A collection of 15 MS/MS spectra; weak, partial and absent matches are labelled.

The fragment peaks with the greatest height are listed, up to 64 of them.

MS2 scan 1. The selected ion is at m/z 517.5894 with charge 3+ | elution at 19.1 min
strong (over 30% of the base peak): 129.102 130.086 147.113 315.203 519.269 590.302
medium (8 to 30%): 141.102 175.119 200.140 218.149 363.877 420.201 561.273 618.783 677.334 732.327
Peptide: [Carbamyl]-RGYVASNSKDDPAK (85%)
PTMs: carbamylation on the N-terminus
Precursor mass error: -1.4 ppm
Annotated peaks:
147.113: y1 +K
218.149: y2 +A
315.203: y3 +P
420.201: b3 +[Carbamyl]-RGY
519.269: b4 +V
590.302: b5 +A
677.334: b6 +S
561.273: b10(2+)
618.783: b11(2+) +D
129.102: y1-H2O
130.086: y1-NH3
200.140: y2-H2O

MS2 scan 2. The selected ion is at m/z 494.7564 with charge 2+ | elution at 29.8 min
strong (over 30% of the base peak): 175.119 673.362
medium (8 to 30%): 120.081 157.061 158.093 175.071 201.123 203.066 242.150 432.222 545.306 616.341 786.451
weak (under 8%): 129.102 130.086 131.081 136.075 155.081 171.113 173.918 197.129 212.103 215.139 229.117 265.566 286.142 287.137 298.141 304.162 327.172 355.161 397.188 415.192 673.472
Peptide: SDLGALQER (99%)
PTMs: none
Precursor mass error: -0.3 ppm
Peptide ends: one end was not made by the enzyme
Annotated peaks:
175.119: y1 +R
304.162: y2 +E
432.222: y3 +Q
545.306: y4 +L
616.341: y5 +A
673.362: y6 +G
786.451: y7 +L
203.066: b2 +SD
158.093: y1-NH3
287.137: y2-NH3
415.192: y3-NH3
298.141: b3-H2O
355.161: b4-H2O
175.071: a2
171.113: int. LG
201.123: int. DL-CO
229.117: int. DL
242.150: int. LQ
286.142: int. DLG

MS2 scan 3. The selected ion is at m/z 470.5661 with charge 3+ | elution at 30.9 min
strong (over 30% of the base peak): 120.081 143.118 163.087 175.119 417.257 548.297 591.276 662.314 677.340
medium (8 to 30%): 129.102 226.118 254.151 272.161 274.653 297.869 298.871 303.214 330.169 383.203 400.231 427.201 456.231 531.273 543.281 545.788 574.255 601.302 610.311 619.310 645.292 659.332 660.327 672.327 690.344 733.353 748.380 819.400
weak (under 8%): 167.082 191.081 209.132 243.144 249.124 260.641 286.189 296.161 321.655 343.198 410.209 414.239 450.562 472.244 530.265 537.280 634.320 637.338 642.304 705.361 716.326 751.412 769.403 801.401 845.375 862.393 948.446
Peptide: [Carbamidomethyl]-FEKEAAEMNKR (75%)
Annotated peaks:
175.119: y1 +R
303.214: y2 +K
417.257: y3 +N
209.132: y3(2+)
548.297: y4 +M
274.653: y4(2+)
677.340: y5 +E
748.380: y6 +A
410.209: y7(2+) +A
591.276: b4
662.314: b5 +A
733.353: b6 +A
862.393: b7 +E
286.189: y2-NH3
400.231: y3-NH3
531.273: y4-NH3
659.332: y5-H2O
330.169: y5-H2O(2+)
801.401: y7-H2O
530.265: y9-NH3(2+)
574.255: b4-NH3
645.292: b5-NH3
716.326: b6-NH3
845.375: b7-NH3
634.320: a5
705.361: a6
243.144: int. NK
120.081: imm. F

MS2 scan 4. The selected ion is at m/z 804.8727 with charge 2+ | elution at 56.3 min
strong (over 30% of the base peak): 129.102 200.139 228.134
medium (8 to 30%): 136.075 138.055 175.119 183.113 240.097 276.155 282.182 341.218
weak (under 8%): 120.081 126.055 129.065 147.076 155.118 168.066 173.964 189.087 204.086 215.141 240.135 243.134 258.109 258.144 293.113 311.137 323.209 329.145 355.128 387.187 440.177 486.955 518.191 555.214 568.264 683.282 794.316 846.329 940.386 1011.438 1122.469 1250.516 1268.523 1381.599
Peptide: NLIEQAEQDYEKE (99%)
PTMs: none
Precursor mass error: -0.4 ppm
Peptide ends: one end was not made by the enzyme
Annotated peaks:
276.155: y2 +KE
568.264: y4 +YE
683.282: y5 +D
940.386: y7 +EQ
1268.523: y10 +EQA
1381.599: y11 +I
228.134: b2 +NL
341.218: b3 +I
258.144: y2-H2O
387.187: y3-H2O
794.316: y6-NH3
1122.469: y9-NH3
1250.516: y10-H2O
323.209: b3-H2O
200.139: a2
240.097: int. EQ-H2O
243.134: int. IE
258.109: int. EQ
293.113: int. YE
311.137: int. EQA-H2O
329.145: int. EQA
136.075: imm. Y

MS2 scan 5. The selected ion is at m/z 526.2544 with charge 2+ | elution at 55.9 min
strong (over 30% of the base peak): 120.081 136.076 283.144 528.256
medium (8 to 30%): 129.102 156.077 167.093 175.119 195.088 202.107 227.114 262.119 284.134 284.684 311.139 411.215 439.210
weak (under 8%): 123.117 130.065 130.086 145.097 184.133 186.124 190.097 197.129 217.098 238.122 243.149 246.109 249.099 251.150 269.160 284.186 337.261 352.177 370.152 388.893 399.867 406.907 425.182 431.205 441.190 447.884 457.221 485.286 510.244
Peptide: YFNVPFGHA (99%)
PTMs: none
Precursor mass error: +1.8 ppm
Taxon: Arabidopsis thaliana
Peptide ends: one end was not made by the enzyme
Annotated peaks:
227.114: y2 +HA
284.134: y3 +G
431.205: y4 +F
528.256: y5 +P
311.139: b2 +YF
425.182: b3 +N
283.144: a2
167.093: int. GH-CO
195.088: int. GH
197.129: int. VP
262.119: int. FN
439.210: int. PFGH
120.081: imm. F
136.076: imm. Y

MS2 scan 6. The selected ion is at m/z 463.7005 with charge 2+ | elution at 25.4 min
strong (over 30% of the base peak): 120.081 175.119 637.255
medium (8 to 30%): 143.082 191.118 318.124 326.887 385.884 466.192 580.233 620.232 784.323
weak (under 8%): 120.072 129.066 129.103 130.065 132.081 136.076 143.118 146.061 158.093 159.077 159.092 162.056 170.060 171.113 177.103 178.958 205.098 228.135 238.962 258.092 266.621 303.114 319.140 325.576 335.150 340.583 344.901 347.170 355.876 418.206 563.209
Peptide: AAFGNMC[Carbamidomethyl]R (99%)
PTMs: carbamidomethylation on C7
Precursor mass error: -3.7 ppm
Peptide ends: one end was not made by the enzyme
Annotated peaks:
175.119: y1 +R
335.150: y2 +C[Carbamidomethyl]
466.192: y3 +M
580.233: y4 +N
637.255: y5 +G
784.323: y6 +F
143.082: b2 +AA
347.170: b4 +FG
158.093: y1-NH3
318.124: y2-NH3
563.209: y4-NH3
620.232: y5-NH3
177.103: int. FG-CO
205.098: int. FG
303.114: int. GNM
319.140: int. FGN
120.081: imm. F

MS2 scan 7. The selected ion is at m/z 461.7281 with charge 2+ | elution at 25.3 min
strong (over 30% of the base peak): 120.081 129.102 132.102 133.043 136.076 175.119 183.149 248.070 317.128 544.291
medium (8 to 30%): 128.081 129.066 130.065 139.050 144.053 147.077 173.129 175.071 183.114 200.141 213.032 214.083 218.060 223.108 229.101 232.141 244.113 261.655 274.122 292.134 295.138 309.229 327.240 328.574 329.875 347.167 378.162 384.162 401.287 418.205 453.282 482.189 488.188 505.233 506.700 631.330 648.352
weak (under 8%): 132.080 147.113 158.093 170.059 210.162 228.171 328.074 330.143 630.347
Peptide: KVVGC[Carbamidomethyl]SC[Carbamidomethyl]L (98%)
PTMs: carbamidomethylation on C5 and carbamidomethylation on C7
Precursor mass error: +0.5 ppm
Peptide ends: one end was not made by the enzyme
Annotated peaks:
132.102: y1 +L
292.134: y2 +C[Carbamidomethyl]
228.171: b2 +KV
327.240: b3 +V
544.291: b5 +GC[Carbamidomethyl]
631.330: b6 +S
274.122: y2-H2O
210.162: b2-H2O
309.229: b3-H2O
133.043: imm. C(cam)

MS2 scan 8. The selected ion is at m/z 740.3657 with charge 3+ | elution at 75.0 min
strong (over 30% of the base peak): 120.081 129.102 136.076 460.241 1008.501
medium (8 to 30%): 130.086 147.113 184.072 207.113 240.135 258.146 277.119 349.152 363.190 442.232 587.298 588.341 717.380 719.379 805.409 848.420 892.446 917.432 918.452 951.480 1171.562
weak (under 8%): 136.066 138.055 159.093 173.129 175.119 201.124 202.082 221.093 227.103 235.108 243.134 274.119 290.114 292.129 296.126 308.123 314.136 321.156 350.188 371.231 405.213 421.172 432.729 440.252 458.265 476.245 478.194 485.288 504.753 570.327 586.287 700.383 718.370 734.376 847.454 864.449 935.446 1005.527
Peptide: [Carbamyl]-SAFEKLESIYGSFEKPSEK (90%)
PTMs: carbamylation on the N-terminus
Precursor mass error: -1.8 ppm
Annotated peaks:
147.113: y1 +K
363.190: y3 +SE
460.241: y4 +P
588.341: y5 +K
717.380: y6 +E
864.449: y7 +F
432.729: y7(2+)
951.480: y8 +S
476.245: y8(2+)
1008.501: y9 +G
504.753: y9(2+)
1171.562: y10 +Y
586.287: y10(2+)
202.082: b2 +[Carbamyl]-SA
349.152: b3 +F
478.194: b4 +E
719.379: b6 +KL
848.420: b7 +E
935.446: b8 +S
129.102: y1-H2O
130.086: y1-NH3
258.146: y2-H2O
442.232: y4-H2O
570.327: y5-H2O
350.188: y6-H2O(2+)
184.072: b2-H2O
917.432: b8-H2O
321.156: a3
173.129: int. SI-CO
201.124: int. SI
207.113: int. SF-CO
221.093: int. YG
235.108: int. SF
243.134: int. LE
274.119: int. GSF-H2O
277.119: int. FE
290.114: int. YGS-H2O
292.129: int. GSF
296.126: int. PSE-H2O
308.123: int. YGS
314.136: int. PSE
371.231: int. EKL
405.213: int. FEK
421.172: int. GSFE
458.265: int. KLES
120.081: imm. F
136.076: imm. Y

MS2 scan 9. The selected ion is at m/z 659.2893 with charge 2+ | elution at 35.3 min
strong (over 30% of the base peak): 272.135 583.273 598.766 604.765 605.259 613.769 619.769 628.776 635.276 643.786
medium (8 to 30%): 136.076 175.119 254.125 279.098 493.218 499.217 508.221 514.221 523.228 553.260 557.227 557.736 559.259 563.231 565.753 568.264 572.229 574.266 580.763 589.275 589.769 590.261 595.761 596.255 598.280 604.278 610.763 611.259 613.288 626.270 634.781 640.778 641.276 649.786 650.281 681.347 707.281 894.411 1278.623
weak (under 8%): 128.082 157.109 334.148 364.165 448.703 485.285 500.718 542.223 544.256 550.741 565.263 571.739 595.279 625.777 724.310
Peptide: no peptide assigned

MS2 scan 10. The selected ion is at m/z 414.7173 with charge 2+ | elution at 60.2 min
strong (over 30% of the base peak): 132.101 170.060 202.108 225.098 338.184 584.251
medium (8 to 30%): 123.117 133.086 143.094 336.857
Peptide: SHLMDLL (98%)
PTMs: none
Precursor mass error: -1.3 ppm
Peptide ends: one end was not made by the enzyme
Annotated peaks:
132.101: y1 +L
225.098: b2 +SH
338.184: b3 +L
584.251: b5 +MD

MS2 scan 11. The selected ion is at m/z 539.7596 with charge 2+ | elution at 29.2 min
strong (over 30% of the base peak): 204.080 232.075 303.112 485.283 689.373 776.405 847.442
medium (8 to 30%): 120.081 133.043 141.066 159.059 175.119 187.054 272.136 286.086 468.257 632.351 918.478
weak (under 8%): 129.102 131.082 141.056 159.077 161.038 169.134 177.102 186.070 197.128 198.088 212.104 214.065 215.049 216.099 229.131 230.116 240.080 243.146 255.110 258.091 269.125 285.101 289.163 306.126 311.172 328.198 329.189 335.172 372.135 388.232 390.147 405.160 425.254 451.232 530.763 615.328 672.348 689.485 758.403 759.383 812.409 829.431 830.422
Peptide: C[Carbamidomethyl]AATLNAARM (60%)
Annotated peaks:
776.405: y7
847.442: y8 +A
918.478: y9 +A
232.075: b2 +C[Carbamidomethyl]A
303.112: b3 +A
759.383: y7-NH3
829.431: y8-H2O
830.422: y8-NH3
451.232: y9-NH3(2+)
214.065: b2-H2O
285.101: b3-H2O
133.043: a1
204.080: a2

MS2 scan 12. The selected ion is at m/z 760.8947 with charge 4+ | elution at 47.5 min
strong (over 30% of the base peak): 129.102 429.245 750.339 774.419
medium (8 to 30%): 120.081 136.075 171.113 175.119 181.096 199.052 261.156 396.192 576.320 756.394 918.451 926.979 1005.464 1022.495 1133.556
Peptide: TDDRVYPASKPPAIVGGGAPTTNPTFPANK at M+1 (90%)
PTMs: none
Annotated peaks:
261.156: y2 +NK
429.245: y4 +PA
576.320: y5 +F
774.419: y7 +PT
750.339: b6
1005.464: b9 +PAS
1133.556: b10 +K
756.394: b14(2+)
926.979: b19(2+)
129.102: y1-H2O
120.081: imm. F
136.075: imm. Y

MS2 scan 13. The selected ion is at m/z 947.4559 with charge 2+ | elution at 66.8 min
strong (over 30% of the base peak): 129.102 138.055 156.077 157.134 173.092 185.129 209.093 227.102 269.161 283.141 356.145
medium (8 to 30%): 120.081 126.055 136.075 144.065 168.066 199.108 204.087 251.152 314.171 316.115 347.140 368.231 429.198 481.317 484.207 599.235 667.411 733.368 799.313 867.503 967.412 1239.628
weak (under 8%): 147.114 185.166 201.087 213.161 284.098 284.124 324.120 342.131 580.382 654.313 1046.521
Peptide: IAEDPEEQDAESVLVLH (99%)
PTMs: none
Precursor mass error: -1.6 ppm
Peptide ends: one end was not made by the enzyme
Annotated peaks:
156.077: y1 +H
269.161: y2 +L
368.231: y3 +V
481.317: y4 +L
580.382: y5 +V
667.411: y6 +S
867.503: y8 +AE
1239.628: y11 +EQD
733.368: y13(2+) +PE
185.129: b2 +IA
314.171: b3 +E
429.198: b4 +D
251.152: y2-H2O
157.134: a2
316.115: int. AED
324.120: int. EDP-H2O
342.131: int. EDP
356.145: int. PEE
484.207: int. PEEQ
599.235: int. PEEQD

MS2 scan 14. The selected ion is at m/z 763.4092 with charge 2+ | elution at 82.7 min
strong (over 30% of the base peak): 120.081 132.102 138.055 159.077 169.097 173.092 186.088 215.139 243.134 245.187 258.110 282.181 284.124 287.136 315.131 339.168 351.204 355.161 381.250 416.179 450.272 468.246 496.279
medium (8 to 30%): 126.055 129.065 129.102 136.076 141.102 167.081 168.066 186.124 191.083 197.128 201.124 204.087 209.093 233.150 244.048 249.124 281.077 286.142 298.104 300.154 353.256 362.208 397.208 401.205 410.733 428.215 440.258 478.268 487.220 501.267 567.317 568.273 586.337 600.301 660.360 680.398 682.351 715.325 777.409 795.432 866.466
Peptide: DAPALVDLATGQEIL (99%)
PTMs: none
Precursor mass error: +0.2 ppm
Peptide ends: one end was not made by the enzyme
Annotated peaks:
132.102: y1 +L
245.187: y2 +I
660.360: y6
284.124: b3 +DAP
355.161: b4 +A
468.246: b5 +L
567.317: b6 +V
682.351: b7 +D
795.432: b8 +L
866.466: b9 +A
777.409: b8-H2O
159.077: a2
282.181: int. PAL
287.136: int. TGQ
300.154: int. DLA
315.131: int. GQE
381.250: int. PALV
401.205: int. DLAT
416.179: int. TGQE
428.215: int. GQEI
496.279: int. PALVD

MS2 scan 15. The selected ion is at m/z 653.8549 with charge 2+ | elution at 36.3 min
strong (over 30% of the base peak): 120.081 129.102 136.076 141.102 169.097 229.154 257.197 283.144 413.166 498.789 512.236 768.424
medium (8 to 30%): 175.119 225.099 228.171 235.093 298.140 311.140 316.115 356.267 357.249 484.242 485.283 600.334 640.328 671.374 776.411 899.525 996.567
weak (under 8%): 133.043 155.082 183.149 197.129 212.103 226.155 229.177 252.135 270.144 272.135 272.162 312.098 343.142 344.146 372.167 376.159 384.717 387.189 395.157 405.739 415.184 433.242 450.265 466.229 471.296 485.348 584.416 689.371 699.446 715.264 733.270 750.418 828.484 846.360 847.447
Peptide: FYPAEDVKKPL (99%)
PTMs: none
Precursor mass error: -1.3 ppm
Peptide ends: one end was not made by the enzyme
Annotated peaks:
229.154: y2 +PL
357.249: y3 +K
485.348: y4 +K
584.416: y5 +V
699.446: y6 +D
828.484: y7 +E
899.525: y8 +A
450.265: y8(2+)
996.567: y9 +P
498.789: y9(2+)
311.140: b2 +FY
405.739: y7-H2O(2+)
283.144: a2
141.102: int. PA-CO
169.097: int. PA
226.155: int. KP
228.171: int. VK
257.197: int. KK
298.140: int. PAE
316.115: int. AED
344.146: int. EDV
356.267: int. VKK
413.166: int. PAED
415.184: int. AEDV
471.296: int. DVKK
512.236: int. PAEDV
640.328: int. PAEDVK
120.081: imm. F
136.076: imm. Y
229.177: int. VK+i

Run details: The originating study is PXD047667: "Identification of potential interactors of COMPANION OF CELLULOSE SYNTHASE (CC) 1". Organism: Arabidopsis thaliana. Immunoprecipitation-mass spectrometry to identify proteins interacting with COMPANION OF CELLULOSE SYNTHASE 1 (CC1), a cellulose synthase complex component that maintains cellulose synthesis under salt stress. GFP-CC1 expressed in the cc1cc2 double mutant was pulled down with anti-GFP beads, with the plasma membrane marker GFP-Lti6b as negative control. Sample details: material: seedlings; time: 10 days growth; medium: liquid half-strength Murashige and Skoog with 1% sucrose; extract: microsomal fraction, anti-GFP immunoprecipitation. The proteins had been digested by trypsin. Instrument and fragmentation method: Q Exactive HF, HCD.